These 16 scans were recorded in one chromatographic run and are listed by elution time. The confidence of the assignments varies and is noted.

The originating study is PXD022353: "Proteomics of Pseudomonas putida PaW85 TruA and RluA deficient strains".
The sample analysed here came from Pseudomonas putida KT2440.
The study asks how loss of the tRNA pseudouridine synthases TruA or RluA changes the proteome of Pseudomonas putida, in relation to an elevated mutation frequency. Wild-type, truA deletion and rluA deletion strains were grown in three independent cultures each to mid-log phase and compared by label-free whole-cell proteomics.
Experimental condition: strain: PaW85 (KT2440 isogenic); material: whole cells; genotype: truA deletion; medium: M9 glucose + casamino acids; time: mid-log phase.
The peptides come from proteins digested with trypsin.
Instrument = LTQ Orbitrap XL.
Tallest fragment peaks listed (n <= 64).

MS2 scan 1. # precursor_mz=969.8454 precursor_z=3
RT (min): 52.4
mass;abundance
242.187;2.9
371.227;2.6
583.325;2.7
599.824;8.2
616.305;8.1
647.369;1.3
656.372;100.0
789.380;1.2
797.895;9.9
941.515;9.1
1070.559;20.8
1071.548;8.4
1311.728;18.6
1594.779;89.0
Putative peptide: unidentified
Observed mass: 2906.514 Da

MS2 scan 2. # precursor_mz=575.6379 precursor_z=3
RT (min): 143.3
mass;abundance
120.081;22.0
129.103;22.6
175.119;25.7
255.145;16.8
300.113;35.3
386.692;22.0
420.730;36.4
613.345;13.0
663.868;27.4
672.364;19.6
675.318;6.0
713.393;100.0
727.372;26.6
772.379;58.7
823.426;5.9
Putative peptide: C[Pyro-carbamidomethyl]RVTALRLPGGASMPR (favoured)
Observed mass: 1723.892 Da
Ions assigned:
175.119	y1
675.318	y7
772.379	y8
386.692	y8++
613.345	y12++
663.868	y13++
713.393	y14++
300.113	b2
420.730	b7++
727.372	b14++
255.145	y2-NH3
823.426	b7-NH3

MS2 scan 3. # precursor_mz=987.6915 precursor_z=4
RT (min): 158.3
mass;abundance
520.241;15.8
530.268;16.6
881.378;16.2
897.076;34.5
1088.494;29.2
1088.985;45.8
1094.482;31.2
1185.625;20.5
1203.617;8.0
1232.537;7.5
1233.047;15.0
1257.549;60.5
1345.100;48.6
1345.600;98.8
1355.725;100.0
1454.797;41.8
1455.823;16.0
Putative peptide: SRDYDMIVGGYPQSNSPGNEQREFWSSAAADNPGSR via the M+2 peak (uncertain); else SRDYDMIVGGYPQSNSPGN[Deamidated]EQREFWSSAAADNPGSR via the M+1 peak (outside chance)
Deamidation and a 13C precursor both add about 1 Da.
Observed mass: 3946.737 Da (M+2 peak)
Ions assigned, taking the likeliest candidate:
530.268	y5
1088.494	y20++
1232.537	y23++
1345.100	y25++
897.076	y25+++
881.378	b7
1094.482	b10
1257.549	b11
1233.047	y23++ iso1
1345.600	y25++ iso1

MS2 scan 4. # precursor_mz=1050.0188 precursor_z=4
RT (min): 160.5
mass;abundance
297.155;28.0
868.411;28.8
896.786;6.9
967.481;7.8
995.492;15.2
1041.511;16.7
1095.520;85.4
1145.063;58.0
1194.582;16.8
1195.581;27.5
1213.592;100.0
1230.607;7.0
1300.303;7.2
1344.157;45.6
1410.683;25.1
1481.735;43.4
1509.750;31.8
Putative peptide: IWEQTYVHGVPQAPMAVVGDSETTGTHIHFKPSAETFK via the M+1 peak (uncertain)
Observed mass: 4196.046 Da (M+1 peak)
Ions assigned:
1095.520	y20++
1145.063	y21++
1194.582	y22++
1344.157	y25++
1213.592	b10
1509.750	b13
1195.581	b10-H2O
995.492	b18-NH3++
297.155	internal-PQA

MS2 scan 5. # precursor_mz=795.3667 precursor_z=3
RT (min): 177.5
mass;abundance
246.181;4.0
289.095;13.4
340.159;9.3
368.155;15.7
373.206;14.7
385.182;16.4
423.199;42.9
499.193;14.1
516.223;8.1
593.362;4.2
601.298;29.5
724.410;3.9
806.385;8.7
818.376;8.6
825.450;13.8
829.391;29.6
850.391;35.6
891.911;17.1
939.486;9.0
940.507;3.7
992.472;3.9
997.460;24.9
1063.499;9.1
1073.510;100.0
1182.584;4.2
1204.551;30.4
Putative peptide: AGC[Carbamidomethyl]QAIFGLSDAEAWSDEAKEK via the M+1 peak (probable)
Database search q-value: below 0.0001; Observed mass: 2383.078 Da (M+1 peak)
Ions assigned:
806.385	y7
992.472	y8
1063.499	y9
818.376	y15++
891.911	y16++
289.095	b3

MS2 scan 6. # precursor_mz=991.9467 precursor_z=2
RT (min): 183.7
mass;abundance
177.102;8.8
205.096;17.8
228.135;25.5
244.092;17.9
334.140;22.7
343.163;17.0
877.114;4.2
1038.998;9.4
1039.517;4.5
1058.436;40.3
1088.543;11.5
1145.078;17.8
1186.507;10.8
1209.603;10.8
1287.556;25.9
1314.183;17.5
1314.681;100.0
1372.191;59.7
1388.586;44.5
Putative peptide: GFEFLTTQGEMSQGMYR via the M+1 peak (probable)
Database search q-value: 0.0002; Observed mass: 1981.879 Da (M+1 peak)
Ions assigned:
1058.436	y9
1186.507	y10
1287.556	y11
1388.586	y12
205.096	b2
334.140	b3
177.102	a2

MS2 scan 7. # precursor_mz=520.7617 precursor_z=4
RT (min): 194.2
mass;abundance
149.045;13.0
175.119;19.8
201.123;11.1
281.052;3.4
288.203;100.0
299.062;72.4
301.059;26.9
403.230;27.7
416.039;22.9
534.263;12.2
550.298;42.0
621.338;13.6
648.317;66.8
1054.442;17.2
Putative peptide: KIDEDRYFIDYAFDIR via the M+1 peak (probable)
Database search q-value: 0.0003; Observed mass: 2079.018 Da (M+1 peak)
Ions assigned:
175.119	y1
288.203	y2
403.230	y3
550.298	y4
621.338	y5
534.263	b8++
648.317	b10++

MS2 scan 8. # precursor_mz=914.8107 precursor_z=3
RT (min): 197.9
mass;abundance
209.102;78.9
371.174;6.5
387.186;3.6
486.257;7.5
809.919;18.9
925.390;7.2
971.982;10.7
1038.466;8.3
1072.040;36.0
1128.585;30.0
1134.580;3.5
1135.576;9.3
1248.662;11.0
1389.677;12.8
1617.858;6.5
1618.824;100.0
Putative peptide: LSADVISLNVSTSSTSKGETLFDTLR via the M+1 peak (uncertain)
Observed mass: 2741.410 Da (M+1 peak)
Ions assigned:
971.982	y18++
1072.040	y20++
1128.585	y21++
387.186	b4
486.257	b5
1248.662	y11-H2O

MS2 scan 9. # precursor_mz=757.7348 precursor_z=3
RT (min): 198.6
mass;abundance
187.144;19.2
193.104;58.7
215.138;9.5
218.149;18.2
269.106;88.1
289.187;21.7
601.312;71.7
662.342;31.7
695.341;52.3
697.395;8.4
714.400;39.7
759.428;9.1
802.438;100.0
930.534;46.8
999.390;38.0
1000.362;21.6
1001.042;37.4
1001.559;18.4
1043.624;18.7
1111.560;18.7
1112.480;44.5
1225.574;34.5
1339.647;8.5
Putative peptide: HMGWTEAADLIIKGTNGAIAAK via the M+3 peak (probable)
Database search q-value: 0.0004; Observed mass: 2270.183 Da (M+3 peak)
Ions assigned:
218.149	y2
289.187	y3
802.438	y9
930.534	y10
1043.624	y11
269.106	b2
999.390	b9
1112.480	b10
1225.574	b11

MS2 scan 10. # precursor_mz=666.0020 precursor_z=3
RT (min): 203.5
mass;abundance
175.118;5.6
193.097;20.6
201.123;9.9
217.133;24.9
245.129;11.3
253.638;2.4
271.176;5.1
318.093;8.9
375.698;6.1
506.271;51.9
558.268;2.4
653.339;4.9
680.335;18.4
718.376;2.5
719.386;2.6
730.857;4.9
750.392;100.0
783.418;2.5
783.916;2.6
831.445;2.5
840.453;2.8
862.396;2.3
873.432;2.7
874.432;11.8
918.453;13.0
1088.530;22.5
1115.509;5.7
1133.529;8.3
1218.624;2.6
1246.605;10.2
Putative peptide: SN[Deamidated]DIQRFPSSLPFPFSR (probable); else SNDIQ[Deamidated]RFPSSLPFPFSR (outside chance)
The fragments leave the site open.
Observed mass: 1994.984 Da
Ions assigned, taking the likeliest candidate:
175.118	y1
506.271	y4
253.638	y4++
653.339	y5
750.392	y6
375.698	y6++
719.386	y12++
783.418	y13++
318.093	b3
862.396	b7
1133.529	b10
1246.605	b11
245.129	y4-NH3++
831.445	y14-NH3++
1115.509	b10-H2O
558.268	b10-H2O++
201.123	internal-SL
783.916	y13++ iso1

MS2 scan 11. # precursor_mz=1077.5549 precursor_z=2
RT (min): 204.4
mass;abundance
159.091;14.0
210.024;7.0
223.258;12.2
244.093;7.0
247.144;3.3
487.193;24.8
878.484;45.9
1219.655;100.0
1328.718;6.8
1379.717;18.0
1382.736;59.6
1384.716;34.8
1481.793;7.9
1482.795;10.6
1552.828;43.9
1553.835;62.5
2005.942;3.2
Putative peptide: NEWGIAVYPLMPGHEIIGR via the M+2 peak (probable)
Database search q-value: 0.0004; Observed mass: 2153.095 Da (M+2 peak)
Ions assigned:
878.484	y8
1219.655	y11
1382.736	y12
1481.793	y13
1552.828	y14
244.093	b2
487.193	b4
159.091	imm. W
1482.795	y13 iso1
1553.835	y14 iso1

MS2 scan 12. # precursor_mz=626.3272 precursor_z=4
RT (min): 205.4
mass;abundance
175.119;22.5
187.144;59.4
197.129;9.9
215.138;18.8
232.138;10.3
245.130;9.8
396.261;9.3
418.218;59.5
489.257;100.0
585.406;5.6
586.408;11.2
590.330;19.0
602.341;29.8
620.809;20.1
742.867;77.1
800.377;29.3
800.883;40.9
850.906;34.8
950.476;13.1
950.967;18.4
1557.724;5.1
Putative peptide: TIKPLFTTDFSREYAEIAWGR via the M+1 peak (probable)
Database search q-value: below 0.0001; Observed mass: 2501.280 Da (M+1 peak)
Ions assigned:
175.119	y1
232.138	y2
418.218	y3
489.257	y4
245.130	y4++
602.341	y5
742.867	y12++
800.377	y13++
850.906	y14++
215.138	b2
950.476	b16++
197.129	b2-H2O
187.144	a2
800.883	y13++ iso1

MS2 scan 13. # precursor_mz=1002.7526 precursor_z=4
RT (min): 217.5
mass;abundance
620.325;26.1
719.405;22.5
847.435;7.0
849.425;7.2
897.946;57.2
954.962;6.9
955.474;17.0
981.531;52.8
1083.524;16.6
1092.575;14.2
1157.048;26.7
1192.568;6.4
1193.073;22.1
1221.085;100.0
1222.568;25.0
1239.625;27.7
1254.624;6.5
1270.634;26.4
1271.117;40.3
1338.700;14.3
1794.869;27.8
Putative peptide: VKYNITPEFFVQVGAFEQNPSNLETGN[Deamidated]GFKLSGSGTK via the M+2 peak (probable)
Observed mass: 4006.981 Da (M+2 peak)
Ions assigned:
981.531	y10
1254.624	y13
849.425	y17++
1794.869	y18
897.946	y18++
954.962	y19++
1083.524	y21++
1157.048	y22++
1192.568	y23++
1221.085	y24++
1270.634	y25++
719.405	b6
1092.575	b9
1239.625	b10
620.325	b10++
1338.700	b11
847.435	b15++
1193.073	y23++ iso1

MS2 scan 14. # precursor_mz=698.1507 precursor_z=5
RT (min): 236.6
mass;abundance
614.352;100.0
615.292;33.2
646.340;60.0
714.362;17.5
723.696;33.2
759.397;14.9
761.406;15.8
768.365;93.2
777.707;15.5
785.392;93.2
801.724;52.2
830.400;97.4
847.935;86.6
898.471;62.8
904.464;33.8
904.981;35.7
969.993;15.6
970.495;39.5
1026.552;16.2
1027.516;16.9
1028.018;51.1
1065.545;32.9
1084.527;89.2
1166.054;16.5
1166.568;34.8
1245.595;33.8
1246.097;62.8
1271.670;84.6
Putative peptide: LMNAANVAIVSAYNDMLSAHQPYLHFPEQIK via the M+1 peak (uncertain); else LMNAANVAIVSAYN[Deamidated]DMLSAHQPYLHFPEQIK (outside chance)
Deamidation and a 13C precursor both add about 1 Da.
Observed mass: 3485.717 Da (M+1 peak)
Ions assigned, taking the likeliest candidate:
614.352	y5
761.406	y6
1271.670	y10
847.935	y14++
904.464	y15++
969.993	y16++
1027.516	y17++
1084.527	y18++
1166.054	y19++
777.707	y19+++
830.400	y21+++
615.292	b6
714.362	b7
785.392	b8
898.471	b9
768.365	b8-NH3
970.495	y16++ iso1
1028.018	y17++ iso1

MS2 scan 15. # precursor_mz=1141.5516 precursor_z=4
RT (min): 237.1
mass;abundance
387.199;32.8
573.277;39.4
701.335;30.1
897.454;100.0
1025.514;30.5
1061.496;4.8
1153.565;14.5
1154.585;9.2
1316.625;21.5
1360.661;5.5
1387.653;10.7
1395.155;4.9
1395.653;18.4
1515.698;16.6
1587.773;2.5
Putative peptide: VLMGLGC[Carbamidomethyl]ELAQGYC[Carbamidomethyl]IARPMPASDVQAWAQAYQQPVQWRDP via the M+2 peak (uncertain)
Observed mass: 4562.177 Da (M+2 peak)
Ions assigned:
387.199	y3
573.277	y4
701.335	y5
897.454	y7
1025.514	y8
1153.565	y9
1316.625	y10
1387.653	y11
1395.155	b26++
1587.773	b29++
1154.585	b11-H2O
1395.653	b26++ iso1

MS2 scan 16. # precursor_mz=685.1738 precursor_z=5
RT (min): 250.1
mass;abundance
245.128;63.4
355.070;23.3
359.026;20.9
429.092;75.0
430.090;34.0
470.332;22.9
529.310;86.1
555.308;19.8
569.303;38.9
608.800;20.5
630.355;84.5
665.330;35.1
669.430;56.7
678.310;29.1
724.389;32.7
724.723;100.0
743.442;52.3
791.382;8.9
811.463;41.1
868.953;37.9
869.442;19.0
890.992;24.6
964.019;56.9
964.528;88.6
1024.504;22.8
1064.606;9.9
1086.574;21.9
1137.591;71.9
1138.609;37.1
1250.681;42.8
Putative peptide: ADGLERVPEGLLPFFGTPVHAFDLVLTPERK via the M+1 peak (probable)
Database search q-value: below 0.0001; Observed mass: 3420.833 Da (M+1 peak)
Ions assigned:
529.310	y4
630.355	y5
743.442	y6
811.463	y14++
964.019	y17++
724.389	y19+++
1024.504	b10
1137.591	b11
569.303	b11++
1250.681	b12
245.128	internal-PF
724.723	y19+++ iso1
964.528	y17++ iso1